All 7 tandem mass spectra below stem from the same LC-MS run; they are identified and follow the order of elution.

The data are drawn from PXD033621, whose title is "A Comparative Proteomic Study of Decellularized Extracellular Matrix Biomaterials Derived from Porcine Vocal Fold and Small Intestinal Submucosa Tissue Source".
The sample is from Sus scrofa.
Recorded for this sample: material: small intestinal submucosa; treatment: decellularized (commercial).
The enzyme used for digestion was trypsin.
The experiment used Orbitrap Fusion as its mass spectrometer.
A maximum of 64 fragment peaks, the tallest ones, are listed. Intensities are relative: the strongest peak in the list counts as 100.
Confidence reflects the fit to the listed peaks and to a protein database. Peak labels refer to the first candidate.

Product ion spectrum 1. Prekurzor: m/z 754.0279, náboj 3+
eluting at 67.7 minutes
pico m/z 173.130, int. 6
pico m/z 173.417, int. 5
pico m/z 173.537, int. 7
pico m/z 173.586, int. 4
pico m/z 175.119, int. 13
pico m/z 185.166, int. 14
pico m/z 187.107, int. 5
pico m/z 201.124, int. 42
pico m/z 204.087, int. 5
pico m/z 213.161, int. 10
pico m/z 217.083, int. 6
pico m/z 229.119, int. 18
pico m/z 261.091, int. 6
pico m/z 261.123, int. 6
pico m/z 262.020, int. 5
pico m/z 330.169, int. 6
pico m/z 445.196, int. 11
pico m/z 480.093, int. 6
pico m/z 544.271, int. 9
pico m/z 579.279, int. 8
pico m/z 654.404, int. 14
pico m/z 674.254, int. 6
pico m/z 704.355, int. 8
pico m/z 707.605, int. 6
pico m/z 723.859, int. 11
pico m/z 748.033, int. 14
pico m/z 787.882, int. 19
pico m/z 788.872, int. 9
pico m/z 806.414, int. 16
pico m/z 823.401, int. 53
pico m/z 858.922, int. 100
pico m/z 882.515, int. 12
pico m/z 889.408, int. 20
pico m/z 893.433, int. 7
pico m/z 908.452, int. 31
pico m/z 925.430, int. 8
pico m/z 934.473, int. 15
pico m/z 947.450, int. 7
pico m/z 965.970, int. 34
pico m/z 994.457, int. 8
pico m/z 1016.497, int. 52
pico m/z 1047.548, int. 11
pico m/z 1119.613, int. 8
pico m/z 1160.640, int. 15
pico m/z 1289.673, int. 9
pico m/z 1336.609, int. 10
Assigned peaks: {"y1 +R": 175.119, "y6": 704.355, "y13^2": 723.859, "y14^2 +Q": 787.882, "y15^2 +A": 823.401, "y16^2 +A": 858.922, "y17^2 +V": 908.452, "y18^2 +D": 965.970, "y19^2 +T": 1016.497, "b2 +DL": 229.119, "b3 +T": 330.169, "b4 +D": 445.196, "b5 +V": 544.271, "b9-H2O": 925.430, "a2": 201.124, "p-H2O^3": 748.033, "internal TD": 217.083}
Rank 1: DLTDVAAQEAEREGATEEAVR (confidence 90%)
Formula: C91H150N28O39

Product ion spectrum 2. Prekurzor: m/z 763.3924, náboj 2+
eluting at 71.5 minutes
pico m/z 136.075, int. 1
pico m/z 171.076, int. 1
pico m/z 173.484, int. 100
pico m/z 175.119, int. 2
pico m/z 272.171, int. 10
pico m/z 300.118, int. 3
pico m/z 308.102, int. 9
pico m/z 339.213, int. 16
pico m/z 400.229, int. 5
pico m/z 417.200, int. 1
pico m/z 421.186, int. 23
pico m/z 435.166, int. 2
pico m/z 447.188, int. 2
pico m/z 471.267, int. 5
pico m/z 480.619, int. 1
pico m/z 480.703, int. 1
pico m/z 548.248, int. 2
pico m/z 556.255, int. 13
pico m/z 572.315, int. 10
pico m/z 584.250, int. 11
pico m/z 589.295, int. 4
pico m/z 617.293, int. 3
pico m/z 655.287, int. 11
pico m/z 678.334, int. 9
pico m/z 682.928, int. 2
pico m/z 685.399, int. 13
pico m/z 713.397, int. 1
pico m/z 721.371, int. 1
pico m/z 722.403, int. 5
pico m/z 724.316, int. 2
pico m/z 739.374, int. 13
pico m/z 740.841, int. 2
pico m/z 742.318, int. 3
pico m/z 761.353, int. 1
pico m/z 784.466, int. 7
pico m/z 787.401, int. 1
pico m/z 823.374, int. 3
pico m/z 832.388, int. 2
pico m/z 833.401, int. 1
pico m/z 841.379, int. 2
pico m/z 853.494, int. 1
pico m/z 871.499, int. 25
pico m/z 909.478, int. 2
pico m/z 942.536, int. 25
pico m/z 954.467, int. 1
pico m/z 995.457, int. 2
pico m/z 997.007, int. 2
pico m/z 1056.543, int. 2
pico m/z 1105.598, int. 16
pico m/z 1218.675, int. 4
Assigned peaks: {"y1 +R": 175.119, "y5": 655.287, "y6 +S": 742.318, "y7 +V": 841.379, "y8 +L": 954.467, "b5": 572.315, "b6 +L": 685.399, "b7 +V": 784.466, "b8 +S": 871.499, "y6-H2O": 724.316, "y7-H2O": 823.374, "b8-H2O": 853.494, "Y immonium": 136.075}
Rank 1: VEMVLLVSMAYDR (confidence 90%)
Formula: C67H112N16O20S2

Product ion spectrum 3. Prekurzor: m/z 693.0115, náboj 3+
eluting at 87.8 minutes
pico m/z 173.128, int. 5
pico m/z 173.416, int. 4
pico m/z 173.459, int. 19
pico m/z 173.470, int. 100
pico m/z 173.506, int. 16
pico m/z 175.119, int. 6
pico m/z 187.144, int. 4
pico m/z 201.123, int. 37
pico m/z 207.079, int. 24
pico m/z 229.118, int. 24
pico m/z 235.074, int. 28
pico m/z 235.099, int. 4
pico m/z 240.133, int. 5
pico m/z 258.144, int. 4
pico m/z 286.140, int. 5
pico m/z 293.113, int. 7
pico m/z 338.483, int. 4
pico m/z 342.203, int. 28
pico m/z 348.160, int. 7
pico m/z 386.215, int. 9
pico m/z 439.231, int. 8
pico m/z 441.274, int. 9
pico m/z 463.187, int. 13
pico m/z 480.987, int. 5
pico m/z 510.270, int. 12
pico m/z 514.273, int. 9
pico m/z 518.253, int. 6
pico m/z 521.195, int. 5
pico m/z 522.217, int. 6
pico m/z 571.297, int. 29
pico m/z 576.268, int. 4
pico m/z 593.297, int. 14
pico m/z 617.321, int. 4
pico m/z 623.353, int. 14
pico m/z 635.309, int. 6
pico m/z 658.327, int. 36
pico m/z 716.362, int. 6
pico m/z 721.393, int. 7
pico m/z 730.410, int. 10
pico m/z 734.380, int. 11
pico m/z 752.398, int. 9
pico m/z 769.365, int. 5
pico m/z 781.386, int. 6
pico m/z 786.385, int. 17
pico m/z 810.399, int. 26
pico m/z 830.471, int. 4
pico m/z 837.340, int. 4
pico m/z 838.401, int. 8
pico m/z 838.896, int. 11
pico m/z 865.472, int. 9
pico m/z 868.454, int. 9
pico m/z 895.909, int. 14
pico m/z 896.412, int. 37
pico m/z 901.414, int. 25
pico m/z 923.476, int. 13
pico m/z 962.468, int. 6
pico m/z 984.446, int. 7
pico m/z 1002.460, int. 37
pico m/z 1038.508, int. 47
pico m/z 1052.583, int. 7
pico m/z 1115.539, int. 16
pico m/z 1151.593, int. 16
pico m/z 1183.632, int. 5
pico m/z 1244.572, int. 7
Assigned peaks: {"y1 +R": 175.119, "y4 +GGP": 386.215, "y6 +GA": 514.273, "y7 +G": 571.297, "y8 +S": 658.327, "y9 +Q": 786.385, "y10 +D": 901.414, "y11 +T": 1002.460, "y12 +I": 1115.539, "b2 +DL": 229.118, "b3 +L": 342.203, "b4 +V": 441.274, "y9-NH3": 769.365, "y11-H2O": 984.446, "a2": 201.123, "internal VTG-H2O": 240.133, "internal VTG": 258.144}
Rank 1: DLLVTGAYEITDQSGGAGGPR (confidence 99%)
Formula: C88H141N25O33

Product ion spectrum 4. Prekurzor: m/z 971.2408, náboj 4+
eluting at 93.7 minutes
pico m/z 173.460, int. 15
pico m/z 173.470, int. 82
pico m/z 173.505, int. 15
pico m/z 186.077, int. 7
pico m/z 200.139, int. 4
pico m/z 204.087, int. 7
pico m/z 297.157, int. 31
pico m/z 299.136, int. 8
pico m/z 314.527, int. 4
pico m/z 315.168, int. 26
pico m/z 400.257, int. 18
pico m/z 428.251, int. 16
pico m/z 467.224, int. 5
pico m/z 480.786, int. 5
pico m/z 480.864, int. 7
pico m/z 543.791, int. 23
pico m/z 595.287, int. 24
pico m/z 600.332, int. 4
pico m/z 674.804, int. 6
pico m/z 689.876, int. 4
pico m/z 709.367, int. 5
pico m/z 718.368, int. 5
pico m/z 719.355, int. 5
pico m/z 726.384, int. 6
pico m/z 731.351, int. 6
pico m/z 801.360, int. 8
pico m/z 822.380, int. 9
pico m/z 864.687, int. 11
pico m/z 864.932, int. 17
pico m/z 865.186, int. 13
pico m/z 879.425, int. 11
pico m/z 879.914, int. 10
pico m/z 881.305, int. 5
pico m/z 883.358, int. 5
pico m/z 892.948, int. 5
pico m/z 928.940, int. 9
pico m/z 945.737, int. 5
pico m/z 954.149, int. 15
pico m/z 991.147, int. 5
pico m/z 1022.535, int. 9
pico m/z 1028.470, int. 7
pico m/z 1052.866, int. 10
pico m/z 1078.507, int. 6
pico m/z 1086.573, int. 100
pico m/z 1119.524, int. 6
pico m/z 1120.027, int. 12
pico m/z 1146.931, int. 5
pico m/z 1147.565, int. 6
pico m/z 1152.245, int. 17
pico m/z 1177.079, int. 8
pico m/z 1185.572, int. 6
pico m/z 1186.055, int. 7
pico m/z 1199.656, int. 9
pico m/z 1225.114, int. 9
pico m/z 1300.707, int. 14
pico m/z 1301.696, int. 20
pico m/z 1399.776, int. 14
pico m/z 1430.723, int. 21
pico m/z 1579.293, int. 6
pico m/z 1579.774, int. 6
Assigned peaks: {"y6": 718.368, "y10": 1086.573, "y10^2": 543.791, "y11 +L": 1199.656, "y11^2": 600.332, "y12 +T": 1300.707, "y13 +V": 1399.776, "y27^2": 1430.723, "y27^3": 954.149, "y30^3 +PAQ": 1052.866, "y33^3 +PSN": 1152.245, "b3 +VTN": 315.168, "b4 +L": 428.251, "b7 +PSN": 726.384, "b10 +PAQ": 1022.535, "b3-H2O": 297.157, "a4": 400.257, "internal PSN": 299.136, "internal PSNPA": 467.224, "internal PSNPAQ": 595.287}
Rank 1: VTNLPSNPAQPQADGDDAHEAQLLVTLPASLHYSGVR (confidence 90%)
Formula: C168H265N49O57

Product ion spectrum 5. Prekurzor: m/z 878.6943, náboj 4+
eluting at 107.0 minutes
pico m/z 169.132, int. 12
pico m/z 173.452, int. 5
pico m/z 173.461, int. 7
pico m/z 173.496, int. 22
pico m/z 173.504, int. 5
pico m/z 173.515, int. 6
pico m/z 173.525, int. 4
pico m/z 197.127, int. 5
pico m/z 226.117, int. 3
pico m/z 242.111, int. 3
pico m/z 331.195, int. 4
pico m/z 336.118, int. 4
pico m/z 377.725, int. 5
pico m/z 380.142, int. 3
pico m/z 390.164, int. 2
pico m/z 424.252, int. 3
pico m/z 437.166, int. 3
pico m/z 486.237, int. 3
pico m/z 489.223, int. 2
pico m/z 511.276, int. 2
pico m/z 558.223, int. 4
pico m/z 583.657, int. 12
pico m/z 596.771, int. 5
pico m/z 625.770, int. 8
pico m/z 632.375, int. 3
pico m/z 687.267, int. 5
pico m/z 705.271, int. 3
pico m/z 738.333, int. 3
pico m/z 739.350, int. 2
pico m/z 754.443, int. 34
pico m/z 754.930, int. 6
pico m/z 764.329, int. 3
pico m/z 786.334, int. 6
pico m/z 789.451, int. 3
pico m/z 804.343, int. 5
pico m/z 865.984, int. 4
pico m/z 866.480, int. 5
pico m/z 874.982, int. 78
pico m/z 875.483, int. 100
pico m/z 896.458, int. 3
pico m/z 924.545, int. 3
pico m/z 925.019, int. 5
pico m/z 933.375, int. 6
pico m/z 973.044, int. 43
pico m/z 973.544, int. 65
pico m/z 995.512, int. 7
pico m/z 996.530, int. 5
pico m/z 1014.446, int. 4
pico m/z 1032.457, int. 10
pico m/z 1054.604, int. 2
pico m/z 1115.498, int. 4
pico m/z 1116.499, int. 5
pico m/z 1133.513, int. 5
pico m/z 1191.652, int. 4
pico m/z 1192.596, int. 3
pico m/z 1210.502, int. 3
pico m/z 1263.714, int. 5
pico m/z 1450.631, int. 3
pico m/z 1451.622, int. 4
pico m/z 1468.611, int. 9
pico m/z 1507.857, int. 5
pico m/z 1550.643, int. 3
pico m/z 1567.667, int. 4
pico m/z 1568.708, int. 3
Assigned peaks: {"y3 +PSK": 331.195, "y7": 754.443, "y7^2": 377.725, "y9 +AV": 924.545, "y12 +PLE": 1263.714, "y12^2": 632.375, "y14 +PF": 1507.857, "y17^2 +PGS": 874.982, "y17^3": 583.657, "y19^2 +PV": 973.044, "b6": 705.271, "b7 +V": 804.343, "b8 +E": 933.375, "b9 +V": 1032.457, "b10 +T": 1133.513, "b13 +YDG": 1468.611, "b14 +V": 1567.667, "y17-H2O^2": 865.984, "y17-NH3^2": 866.480, "b5-H2O": 558.223, "b6-H2O": 687.267, "b7-H2O": 786.334, "b9-H2O": 1014.446, "b10-H2O": 1115.498, "internal VP-CO": 169.132, "internal VP": 197.127, "internal PGS": 242.111, "internal YDG": 336.118, "internal TYD": 380.142, "internal PYE": 390.164, "internal PPTK": 424.252, "internal TYDG": 437.166, "internal PGSPF": 486.237, "y17^2 13C": 875.483, "y19^2 13C": 973.544, "b10-H2O 13C": 1116.499}
Rank 1: EEGPYEVEVTYDGVPVPGSPFPLEAVPPTKPSK (confidence 90%)
Formula: C162H243N35O52

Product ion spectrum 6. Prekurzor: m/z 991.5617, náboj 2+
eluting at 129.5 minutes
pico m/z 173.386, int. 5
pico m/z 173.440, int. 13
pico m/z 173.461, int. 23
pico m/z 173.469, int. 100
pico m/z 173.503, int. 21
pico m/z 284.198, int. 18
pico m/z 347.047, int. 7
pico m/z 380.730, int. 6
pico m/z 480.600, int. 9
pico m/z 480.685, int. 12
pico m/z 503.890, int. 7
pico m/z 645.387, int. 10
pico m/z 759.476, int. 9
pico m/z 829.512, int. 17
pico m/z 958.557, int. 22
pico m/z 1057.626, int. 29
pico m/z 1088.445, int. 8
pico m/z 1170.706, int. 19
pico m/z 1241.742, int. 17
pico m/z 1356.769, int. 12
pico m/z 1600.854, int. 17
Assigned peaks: {"y6": 645.387, "y8 +AL": 829.512, "y9 +E": 958.557, "y10 +V": 1057.626, "y11 +L": 1170.706, "y12 +A": 1241.742, "y13 +D": 1356.769, "b3 +GLL": 284.198}
Rank 1: GLLVDQDALVEALQTGVIK (confidence 90%)
Formula: C88H152N22O29

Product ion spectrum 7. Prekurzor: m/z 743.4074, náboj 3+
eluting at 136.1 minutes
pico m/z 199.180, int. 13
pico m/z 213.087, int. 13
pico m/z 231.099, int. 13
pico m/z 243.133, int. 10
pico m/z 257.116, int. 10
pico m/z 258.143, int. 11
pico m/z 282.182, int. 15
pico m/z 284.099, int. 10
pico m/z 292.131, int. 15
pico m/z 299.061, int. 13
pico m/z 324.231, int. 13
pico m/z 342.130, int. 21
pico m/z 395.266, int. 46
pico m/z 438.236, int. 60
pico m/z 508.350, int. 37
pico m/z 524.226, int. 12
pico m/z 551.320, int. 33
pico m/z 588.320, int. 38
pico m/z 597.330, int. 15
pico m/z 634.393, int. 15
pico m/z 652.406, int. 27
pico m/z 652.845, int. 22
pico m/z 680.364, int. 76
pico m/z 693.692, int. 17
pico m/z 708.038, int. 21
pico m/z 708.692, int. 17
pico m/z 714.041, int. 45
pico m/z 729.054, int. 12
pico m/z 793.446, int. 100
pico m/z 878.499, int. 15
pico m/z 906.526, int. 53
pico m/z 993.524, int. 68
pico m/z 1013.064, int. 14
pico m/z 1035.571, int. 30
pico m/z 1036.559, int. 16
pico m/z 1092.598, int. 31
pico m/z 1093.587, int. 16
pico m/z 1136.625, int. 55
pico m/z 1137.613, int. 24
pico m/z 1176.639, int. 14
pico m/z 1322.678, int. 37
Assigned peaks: {"y3 +YQK": 438.236, "y4 +I": 551.320, "y5 +E": 680.364, "y6 +L": 793.446, "y7 +L": 906.526, "y8 +E": 1035.571, "y9 +T": 1136.625, "b3 +API": 282.182, "b4 +I": 395.266, "b5 +L": 508.350, "b7 +GS": 652.406, "b9 +PE": 878.499, "b10 +D": 993.524, "b11 +V": 1092.598, "b13 +TE": 1322.678, "y2-NH3": 258.143, "b7-H2O": 634.393, "internal TE-H2O": 213.087, "internal TE": 231.099, "internal EL": 243.133, "internal YQ": 292.131, "internal PII": 324.231, "internal PED": 342.130}
Rank 1: APIILGSPEDVTELLEIYQK (confidence 98%)
Formula: C102H166N22O33